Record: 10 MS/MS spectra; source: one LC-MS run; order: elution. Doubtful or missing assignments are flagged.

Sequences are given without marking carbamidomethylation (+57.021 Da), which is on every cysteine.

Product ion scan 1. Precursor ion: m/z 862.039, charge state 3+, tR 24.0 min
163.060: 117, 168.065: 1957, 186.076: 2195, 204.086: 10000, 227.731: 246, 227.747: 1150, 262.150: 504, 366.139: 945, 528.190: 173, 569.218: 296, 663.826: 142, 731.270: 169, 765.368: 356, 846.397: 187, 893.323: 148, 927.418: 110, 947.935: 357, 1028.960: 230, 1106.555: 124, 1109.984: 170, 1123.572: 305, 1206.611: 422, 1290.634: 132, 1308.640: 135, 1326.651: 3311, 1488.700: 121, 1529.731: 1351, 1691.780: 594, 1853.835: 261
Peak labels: no assignments
ID: no reliable match
Neutral mass: 2583.095 Da

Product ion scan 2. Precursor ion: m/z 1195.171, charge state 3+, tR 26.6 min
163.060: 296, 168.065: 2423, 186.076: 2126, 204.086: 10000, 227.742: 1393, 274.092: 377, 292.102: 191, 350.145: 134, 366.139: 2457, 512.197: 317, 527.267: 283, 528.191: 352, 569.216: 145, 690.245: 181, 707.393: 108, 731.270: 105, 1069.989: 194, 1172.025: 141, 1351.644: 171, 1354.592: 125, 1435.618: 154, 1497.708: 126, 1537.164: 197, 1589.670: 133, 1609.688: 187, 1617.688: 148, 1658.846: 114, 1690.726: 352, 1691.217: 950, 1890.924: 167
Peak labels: no assignments
ID: no reliable match
Neutral mass: 3582.491 Da

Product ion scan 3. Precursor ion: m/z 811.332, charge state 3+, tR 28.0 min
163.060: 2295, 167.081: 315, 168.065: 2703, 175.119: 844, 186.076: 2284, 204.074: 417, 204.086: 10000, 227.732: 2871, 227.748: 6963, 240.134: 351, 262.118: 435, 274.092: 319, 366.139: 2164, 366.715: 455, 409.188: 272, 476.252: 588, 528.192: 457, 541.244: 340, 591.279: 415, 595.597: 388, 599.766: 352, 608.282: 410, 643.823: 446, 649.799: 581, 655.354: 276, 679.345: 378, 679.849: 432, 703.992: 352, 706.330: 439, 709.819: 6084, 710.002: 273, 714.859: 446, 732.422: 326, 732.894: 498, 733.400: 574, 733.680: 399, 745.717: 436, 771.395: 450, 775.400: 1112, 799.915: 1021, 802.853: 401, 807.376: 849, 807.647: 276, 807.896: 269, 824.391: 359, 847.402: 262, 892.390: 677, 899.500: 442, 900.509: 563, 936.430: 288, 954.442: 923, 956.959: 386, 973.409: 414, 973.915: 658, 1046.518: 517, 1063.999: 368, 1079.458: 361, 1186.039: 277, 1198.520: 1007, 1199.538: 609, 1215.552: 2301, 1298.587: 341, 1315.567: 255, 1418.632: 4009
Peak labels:
- y1 +R, 175.119
- y6, 706.330
- y7 +T, 807.376
- y8 +F, 954.442
- b2 +FN, 262.118
- b3 +F, 409.188
- y8-H2O, 936.430
- ox HexNAc-2H2O, 168.065
- ox HexNAc-H2O, 186.076
- ox HexNAc, 204.086
- ox HexHexNAc, 366.139
- ox Hex2HexNAc, 528.192
- Y2^3, 541.244
- Y0^2, 608.282
- Y1^2, 709.819
- Y3^2, 892.390
- Y4^2, 973.409
- Y0, 1215.552
- Y1, 1418.632
- Y4^2 isotope, 973.915
ID: FN(HexNAc2Hex5)FTNCASVR
Assignment confidence: good
Lower-ranked matches: none in contention
Calculated mass: 2430.9731 Da
Neutral mass: 2430.974 Da

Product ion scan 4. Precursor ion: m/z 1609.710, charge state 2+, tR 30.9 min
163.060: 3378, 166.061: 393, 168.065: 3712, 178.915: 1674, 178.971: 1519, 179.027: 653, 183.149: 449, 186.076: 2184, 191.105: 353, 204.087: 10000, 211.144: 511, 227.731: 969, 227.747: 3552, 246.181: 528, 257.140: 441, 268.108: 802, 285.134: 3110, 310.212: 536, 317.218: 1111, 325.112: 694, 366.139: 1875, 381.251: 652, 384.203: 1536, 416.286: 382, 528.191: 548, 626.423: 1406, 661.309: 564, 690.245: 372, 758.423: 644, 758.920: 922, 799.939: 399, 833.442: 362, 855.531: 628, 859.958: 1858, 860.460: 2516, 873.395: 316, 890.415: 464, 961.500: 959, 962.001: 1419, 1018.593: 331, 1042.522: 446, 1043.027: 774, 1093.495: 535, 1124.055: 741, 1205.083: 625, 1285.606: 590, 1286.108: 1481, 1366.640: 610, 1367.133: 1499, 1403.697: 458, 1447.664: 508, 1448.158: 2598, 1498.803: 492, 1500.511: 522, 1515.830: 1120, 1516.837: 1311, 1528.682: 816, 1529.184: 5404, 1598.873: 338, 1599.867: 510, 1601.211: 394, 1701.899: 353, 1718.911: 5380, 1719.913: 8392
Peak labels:
- y2 +VK, 246.181
- y3 +A, 317.218
- y4 +V, 416.286
- y6 +PL, 626.423
- y8 +TQ, 855.531
- y9 +Y, 1018.593
- b2 +FH, 285.134
- b3 +V, 384.203
- b5 +NY, 661.309
- b7 +TQ, 890.415
- b7-NH3, 873.395
- a2, 257.140
- ox HexNAc-2H2O, 168.065
- ox HexNAc-H2O, 186.076
- ox HexNAc, 204.087
- ox HexHexNAc, 366.139
- ox Hex2HexNAc, 528.191
- Y0^2, 758.423
- Y1^2, 859.958
- Y2^2, 961.500
- Y3^2, 1042.522
- Y0, 1515.830
- Y1, 1718.911
- int PL-CO, 183.149
- int PL, 211.144
- int PLV, 310.212
- int PLVA, 381.251
- Y0^2 isotope, 758.920
- Y1^2 isotope, 860.460
- Y2^2 isotope, 962.001
- Y3^2 isotope, 1043.027
- Y0 isotope, 1516.837
- Y1 isotope, 1719.913
ID: FHVN(HexNAc2Hex8)YTQPLVAVK
Assignment confidence: good
Lower-ranked matches: none in contention
Calculated mass: 3217.4059 Da
Neutral mass: 3217.405 Da

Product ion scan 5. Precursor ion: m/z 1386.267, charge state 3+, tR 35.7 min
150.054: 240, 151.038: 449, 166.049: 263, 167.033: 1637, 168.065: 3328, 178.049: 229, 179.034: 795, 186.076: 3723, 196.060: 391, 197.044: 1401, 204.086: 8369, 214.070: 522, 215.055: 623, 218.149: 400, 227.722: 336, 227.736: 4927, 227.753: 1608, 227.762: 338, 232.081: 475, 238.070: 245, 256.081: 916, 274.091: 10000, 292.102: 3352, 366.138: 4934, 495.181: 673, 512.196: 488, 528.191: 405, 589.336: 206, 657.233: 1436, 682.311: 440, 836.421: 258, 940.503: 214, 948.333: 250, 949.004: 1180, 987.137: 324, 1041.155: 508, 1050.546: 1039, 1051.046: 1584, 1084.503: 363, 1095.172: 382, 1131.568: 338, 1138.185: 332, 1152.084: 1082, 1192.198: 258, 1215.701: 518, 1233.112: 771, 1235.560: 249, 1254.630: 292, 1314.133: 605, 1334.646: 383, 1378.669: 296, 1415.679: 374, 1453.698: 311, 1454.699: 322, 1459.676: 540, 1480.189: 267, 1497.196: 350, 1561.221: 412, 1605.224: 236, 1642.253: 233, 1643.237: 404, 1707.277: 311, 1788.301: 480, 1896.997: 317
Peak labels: no assignments
ID: unassigned
Neutral mass: 4155.779 Da

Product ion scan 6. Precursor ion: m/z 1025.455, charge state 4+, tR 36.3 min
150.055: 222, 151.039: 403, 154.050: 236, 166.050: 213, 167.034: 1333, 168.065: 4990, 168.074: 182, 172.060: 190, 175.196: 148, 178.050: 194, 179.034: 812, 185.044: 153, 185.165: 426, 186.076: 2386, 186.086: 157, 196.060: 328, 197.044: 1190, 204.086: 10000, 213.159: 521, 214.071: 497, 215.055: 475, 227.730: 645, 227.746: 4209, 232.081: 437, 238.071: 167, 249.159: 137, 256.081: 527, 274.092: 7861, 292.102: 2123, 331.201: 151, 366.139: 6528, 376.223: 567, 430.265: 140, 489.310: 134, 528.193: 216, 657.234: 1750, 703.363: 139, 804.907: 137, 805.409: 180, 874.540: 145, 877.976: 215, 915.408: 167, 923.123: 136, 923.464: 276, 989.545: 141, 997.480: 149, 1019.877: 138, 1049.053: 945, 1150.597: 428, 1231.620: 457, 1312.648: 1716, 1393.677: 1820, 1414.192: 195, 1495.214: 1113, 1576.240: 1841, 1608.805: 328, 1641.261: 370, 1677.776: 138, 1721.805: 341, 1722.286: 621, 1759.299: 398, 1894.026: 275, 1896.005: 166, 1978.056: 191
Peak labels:
- y4, 430.265
- y12^2, 703.363
- b2 +VL, 213.159
- b3 +Y, 376.223
- b4 +L, 489.310
- a2, 185.165
- ox HexNAc-2H2O, 168.065
- ox HexNAc-H2O, 186.076
- ox HexNAc, 204.086
- ox NeuAc-H2O, 274.092
- ox NeuAc, 292.102
- ox HexHexNAc, 366.139
- ox Hex2HexNAc, 528.193
- ox HexHexNAcNeuAc, 657.234
- Y1^2, 1049.053
- Y2^2, 1150.597
- Y3^2, 1231.620
- Y4^2, 1312.648
- Y5^2, 1393.677
- Y0, 1894.026
ID: VLYLPAYN(HexNAc4Hex5NeuAc2)CTLRPVSK
Assignment confidence: good
Lower-ranked matches: none in contention
Calculated mass: 4097.7907 Da
Neutral mass: 4097.791 Da

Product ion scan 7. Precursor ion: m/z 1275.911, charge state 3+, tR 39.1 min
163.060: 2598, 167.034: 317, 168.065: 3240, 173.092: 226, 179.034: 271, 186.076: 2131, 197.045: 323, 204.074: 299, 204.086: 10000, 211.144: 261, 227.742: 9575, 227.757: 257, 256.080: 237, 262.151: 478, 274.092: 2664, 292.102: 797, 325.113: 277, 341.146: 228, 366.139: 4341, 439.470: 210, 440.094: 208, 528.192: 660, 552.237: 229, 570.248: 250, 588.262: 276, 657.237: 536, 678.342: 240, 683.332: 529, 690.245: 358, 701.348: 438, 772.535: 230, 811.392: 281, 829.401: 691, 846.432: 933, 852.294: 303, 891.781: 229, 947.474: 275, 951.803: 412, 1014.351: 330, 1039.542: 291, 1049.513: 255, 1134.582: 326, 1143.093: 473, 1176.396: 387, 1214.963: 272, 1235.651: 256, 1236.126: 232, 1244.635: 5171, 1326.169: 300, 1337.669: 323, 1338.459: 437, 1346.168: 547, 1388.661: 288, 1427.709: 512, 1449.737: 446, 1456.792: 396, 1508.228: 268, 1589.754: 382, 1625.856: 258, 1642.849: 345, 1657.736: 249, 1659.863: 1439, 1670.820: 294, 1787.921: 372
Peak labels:
- y2 +SR, 262.151
- y13, 1456.792
- b2 +TA, 173.092
- b7, 588.262
- b8 +L, 701.348
- b9 +Q, 829.401
- b11 +PI, 1039.542
- b16, 1642.849
- b4-H2O, 341.146
- b7-H2O, 570.248
- b8-H2O, 683.332
- b9-H2O, 811.392
- ox HexNAc-2H2O, 168.065
- ox HexNAc-H2O, 186.076
- ox HexNAc, 204.086
- ox HexHexNAc, 366.139
- ox Hex2HexNAc, 528.192
- Y3^3, 951.803
- Y0^2, 1143.093
- Y1^2, 1244.635
- Y2^2, 1346.168
- Y4^2, 1508.228
- int PI, 211.144
ID: TAADATGLQPILNQFTPANVSR carrying about 1541 Da of N-glycan of unsettled composition
Assignment confidence: good
Lower-ranked matches: none in contention
Neutral mass: 3824.711 Da

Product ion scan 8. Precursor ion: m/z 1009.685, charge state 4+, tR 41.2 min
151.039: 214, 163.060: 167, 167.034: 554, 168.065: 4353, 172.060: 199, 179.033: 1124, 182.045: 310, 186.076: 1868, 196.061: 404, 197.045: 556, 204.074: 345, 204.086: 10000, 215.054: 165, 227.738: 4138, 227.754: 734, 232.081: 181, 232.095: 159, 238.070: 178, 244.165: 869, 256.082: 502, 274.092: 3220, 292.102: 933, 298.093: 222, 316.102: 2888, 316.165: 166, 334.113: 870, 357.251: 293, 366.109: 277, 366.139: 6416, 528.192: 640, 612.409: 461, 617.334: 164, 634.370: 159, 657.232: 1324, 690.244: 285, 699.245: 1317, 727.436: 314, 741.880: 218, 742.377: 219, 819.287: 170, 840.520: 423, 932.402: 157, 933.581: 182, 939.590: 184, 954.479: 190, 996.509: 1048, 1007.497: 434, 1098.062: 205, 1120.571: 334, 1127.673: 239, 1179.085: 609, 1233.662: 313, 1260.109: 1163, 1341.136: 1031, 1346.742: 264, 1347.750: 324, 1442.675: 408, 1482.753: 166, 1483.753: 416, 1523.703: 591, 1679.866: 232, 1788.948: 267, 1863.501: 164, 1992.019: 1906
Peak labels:
- y2 +PK, 244.165
- y3 +L, 357.251
- y6 +GVV, 612.409
- y7 +D, 727.436
- y8 +I, 840.520
- y9 +V, 939.590
- y11 +ST, 1127.673
- b9-NH3, 932.402
- ox HexNAc-2H2O, 168.065
- ox HexNAc-H2O, 186.076
- ox HexNAc, 204.086
- ox NeuAc-H2O, 274.092
- ox NeuAc, 292.102
- ox HexHexNAc, 366.139
- ox Hex2HexNAc, 528.192
- ox HexHexNAcNeuAc, 657.232
- Y1^2, 996.509
- Y2^2, 1098.062
- Y3^2, 1179.085
- Y4^2, 1260.109
- Y5^2, 1341.136
- Y0, 1788.948
- Y1, 1992.019
ID: LDN(HexNAc5Hex4NeuAc2)TSMSTVIDGVVLPK isolated at M+1
Assignment confidence: good
Lower-ranked matches: none in contention
Calculated mass: 4033.7329 Da
Neutral mass: 4034.711 Da (M+1 peak)

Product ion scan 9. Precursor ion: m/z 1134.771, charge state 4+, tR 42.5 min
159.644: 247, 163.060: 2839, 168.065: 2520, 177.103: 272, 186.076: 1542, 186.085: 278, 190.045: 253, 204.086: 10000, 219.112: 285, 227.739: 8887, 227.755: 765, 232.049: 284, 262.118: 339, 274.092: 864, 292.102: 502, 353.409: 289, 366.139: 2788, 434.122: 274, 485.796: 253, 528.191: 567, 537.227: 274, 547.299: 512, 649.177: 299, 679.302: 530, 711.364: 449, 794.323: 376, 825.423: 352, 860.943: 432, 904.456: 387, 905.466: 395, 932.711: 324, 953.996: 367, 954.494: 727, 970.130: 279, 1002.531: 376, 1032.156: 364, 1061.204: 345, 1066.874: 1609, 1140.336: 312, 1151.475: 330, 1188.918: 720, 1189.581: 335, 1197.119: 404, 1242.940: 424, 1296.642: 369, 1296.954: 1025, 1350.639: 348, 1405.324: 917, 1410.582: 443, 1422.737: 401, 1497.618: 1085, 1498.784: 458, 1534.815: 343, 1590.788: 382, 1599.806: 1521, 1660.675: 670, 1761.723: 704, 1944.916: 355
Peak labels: no assignments
ID: unknown
Neutral mass: 4535.055 Da

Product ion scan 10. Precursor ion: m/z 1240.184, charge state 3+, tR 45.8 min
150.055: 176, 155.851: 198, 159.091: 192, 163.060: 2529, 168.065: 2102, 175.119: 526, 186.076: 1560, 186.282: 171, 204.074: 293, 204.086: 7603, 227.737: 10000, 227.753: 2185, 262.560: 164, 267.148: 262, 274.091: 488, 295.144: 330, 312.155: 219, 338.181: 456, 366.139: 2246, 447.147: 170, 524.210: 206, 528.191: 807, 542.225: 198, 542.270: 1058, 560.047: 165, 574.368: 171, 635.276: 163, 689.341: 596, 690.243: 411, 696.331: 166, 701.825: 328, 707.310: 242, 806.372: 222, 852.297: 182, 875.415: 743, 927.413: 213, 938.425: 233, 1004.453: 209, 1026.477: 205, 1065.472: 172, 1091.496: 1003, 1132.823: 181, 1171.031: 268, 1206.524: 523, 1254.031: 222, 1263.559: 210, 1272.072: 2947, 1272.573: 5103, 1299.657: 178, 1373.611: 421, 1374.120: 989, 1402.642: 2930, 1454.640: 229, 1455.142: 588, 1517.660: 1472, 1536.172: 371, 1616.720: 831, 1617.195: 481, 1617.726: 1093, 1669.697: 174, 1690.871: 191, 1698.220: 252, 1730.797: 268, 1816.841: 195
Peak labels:
- y1 +R, 175.119
- y2 +Y, 338.181
- y4 +GF, 542.270
- y5 +F, 689.341
- y6 +W, 875.415
- y7 +E, 1004.453
- y8 +S, 1091.496
- y9 +D, 1206.524
- y11 +PV, 1402.642
- y11^2, 701.825
- y12 +D, 1517.660
- y13 +V, 1616.720
- y15 +SI, 1816.841
- b2 +FF, 295.144
- b4 +ND, 524.210
- b8, 938.425
- b6-NH3, 707.310
- b7-NH3, 806.372
- a2, 267.148
- ox HexNAc-2H2O, 168.065
- ox HexNAc-H2O, 186.076
- ox HexNAc, 204.086
- ox HexHexNAc, 366.139
- ox Hex2HexNAc, 528.191
- Y1^2, 1272.072
- Y2^2, 1373.611
- Y3^2, 1454.640
- int VDP, 312.155
- imm(W), 159.091
- Y1^2 isotope, 1272.573
- Y2^2 isotope, 1374.120
- Y3^2 isotope, 1455.142
- y13 isotope, 1617.726
ID: FFNDSIVDPVDSEWFGFYR carrying about 1378 Da of N-glycan of unsettled composition
Assignment confidence: good
Lower-ranked matches: none in contention
Neutral mass: 3717.530 Da

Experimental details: Digestion was done with trypsin. Fragmentation: HCD.